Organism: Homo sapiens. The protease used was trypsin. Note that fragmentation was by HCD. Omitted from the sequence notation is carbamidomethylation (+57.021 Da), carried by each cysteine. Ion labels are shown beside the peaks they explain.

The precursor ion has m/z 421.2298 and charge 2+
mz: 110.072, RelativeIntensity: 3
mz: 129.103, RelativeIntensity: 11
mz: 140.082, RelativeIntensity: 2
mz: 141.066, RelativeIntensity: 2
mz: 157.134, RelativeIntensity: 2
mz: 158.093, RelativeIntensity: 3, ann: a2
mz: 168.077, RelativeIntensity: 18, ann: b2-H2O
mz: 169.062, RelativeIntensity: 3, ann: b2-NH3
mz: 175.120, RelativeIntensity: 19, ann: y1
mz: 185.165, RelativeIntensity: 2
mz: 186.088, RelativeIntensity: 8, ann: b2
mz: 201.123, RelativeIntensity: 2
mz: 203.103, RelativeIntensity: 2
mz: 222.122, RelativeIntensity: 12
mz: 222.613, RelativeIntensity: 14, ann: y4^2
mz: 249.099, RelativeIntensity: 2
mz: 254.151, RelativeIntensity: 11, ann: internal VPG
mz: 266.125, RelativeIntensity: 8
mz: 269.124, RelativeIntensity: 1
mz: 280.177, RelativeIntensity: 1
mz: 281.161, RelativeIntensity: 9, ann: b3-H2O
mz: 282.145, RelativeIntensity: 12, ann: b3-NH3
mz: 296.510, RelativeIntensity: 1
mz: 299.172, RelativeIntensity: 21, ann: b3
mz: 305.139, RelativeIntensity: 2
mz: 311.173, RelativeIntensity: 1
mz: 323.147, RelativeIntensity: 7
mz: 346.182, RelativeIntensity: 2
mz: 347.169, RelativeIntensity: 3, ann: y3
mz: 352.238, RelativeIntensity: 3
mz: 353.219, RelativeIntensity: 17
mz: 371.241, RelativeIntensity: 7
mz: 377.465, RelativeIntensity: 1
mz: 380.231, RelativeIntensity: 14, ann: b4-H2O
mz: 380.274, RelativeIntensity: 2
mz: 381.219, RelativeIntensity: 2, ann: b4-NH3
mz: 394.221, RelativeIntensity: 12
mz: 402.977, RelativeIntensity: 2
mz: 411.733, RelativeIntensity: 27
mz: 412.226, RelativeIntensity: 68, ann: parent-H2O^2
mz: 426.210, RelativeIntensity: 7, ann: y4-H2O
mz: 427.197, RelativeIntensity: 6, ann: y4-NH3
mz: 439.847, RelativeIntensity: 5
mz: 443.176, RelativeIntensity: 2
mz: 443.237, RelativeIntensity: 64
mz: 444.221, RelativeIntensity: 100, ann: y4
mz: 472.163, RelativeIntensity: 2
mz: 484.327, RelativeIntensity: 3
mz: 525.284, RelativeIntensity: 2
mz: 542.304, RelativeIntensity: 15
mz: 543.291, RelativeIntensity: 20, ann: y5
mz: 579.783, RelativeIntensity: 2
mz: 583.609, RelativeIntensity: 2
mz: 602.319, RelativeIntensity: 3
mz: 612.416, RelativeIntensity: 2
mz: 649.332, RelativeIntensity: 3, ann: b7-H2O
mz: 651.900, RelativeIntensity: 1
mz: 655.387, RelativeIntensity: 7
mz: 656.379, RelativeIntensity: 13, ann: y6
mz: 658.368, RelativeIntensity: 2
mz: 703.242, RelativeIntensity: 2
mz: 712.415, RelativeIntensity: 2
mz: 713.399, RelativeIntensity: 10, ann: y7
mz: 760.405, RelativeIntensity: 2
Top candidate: QGIVPGN(deam)R, firm
Mods: deamidation on N7
Monoisotopic mass: 840.4454 Da
Explained intensity: 59%
Neutral mass: 840.445 Da
Order taken from the database: G6-N7